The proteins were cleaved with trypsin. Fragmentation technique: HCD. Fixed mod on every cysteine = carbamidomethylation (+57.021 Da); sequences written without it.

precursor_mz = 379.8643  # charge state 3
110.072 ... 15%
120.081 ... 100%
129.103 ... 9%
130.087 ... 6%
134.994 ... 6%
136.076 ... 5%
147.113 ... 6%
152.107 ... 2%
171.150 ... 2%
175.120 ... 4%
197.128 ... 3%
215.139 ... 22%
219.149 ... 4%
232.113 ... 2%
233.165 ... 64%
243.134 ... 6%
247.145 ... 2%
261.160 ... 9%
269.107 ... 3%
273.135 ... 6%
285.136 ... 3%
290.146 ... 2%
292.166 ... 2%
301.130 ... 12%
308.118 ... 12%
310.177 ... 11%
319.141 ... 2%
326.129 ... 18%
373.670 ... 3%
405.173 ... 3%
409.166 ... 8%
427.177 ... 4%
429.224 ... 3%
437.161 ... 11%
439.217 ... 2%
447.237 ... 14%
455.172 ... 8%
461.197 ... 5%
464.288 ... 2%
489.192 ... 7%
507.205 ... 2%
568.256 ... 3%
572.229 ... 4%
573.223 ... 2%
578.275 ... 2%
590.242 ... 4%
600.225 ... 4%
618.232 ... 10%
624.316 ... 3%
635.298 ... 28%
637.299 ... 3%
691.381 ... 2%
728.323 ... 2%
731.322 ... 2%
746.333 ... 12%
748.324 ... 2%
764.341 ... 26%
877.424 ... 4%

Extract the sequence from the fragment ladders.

The precursor ion (m/z 379.8643, charge 3+) has a neutral mass of 1136.571 Da.

y series, read from the C-terminus, starting from water plus a proton (19.018):
y1 147.113: +128.095 = K
y2 310.177: +163.064 = Y
y3 447.237: +137.060 = H
y4 578.275: +131.038 = M
y5 635.298: +57.023 = G
y6 764.341: +129.043 = E
y7 877.424: +113.083 = L/I
From the last y ion to the whole peptide (MH+): 260.15 = perhaps F + L/I (order unknown)

Result: [gap 260.15]LEGMHYK, incomplete where a mass is shown. Each L may be isoleucine.

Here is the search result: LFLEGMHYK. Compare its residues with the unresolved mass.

- LF: calculated 260.152, observed 260.15
The whole peptide comes to 1136.569 Da, against 1136.571 measured.

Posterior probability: 99%
Fragment annotation: imm. F at 120.081, a2 at 233.165, y5 at 635.298, y6 at 764.341, int(LE-CO) at 215.139, int(GMH) at 326.129, imm. H at 110.072, y3 at 447.237, y6-H2O at 746.333, int(HY) at 301.130, y2 at 310.177, y1-H2O at 129.103, b2 at 261.160, int(EGMH) at 455.172, int(GMHY) at 489.192, y1 at 147.113, int(LE) at 243.134, int(HY-CO) at 273.135, y1-NH3 at 130.087, imm. Y at 136.076, y7 at 877.424, y3-H2O at 429.224, int(MH) at 269.107, y6-H2O^2 at 373.670, y2-H2O at 292.166, y4 at 578.275, y7^2 at 439.217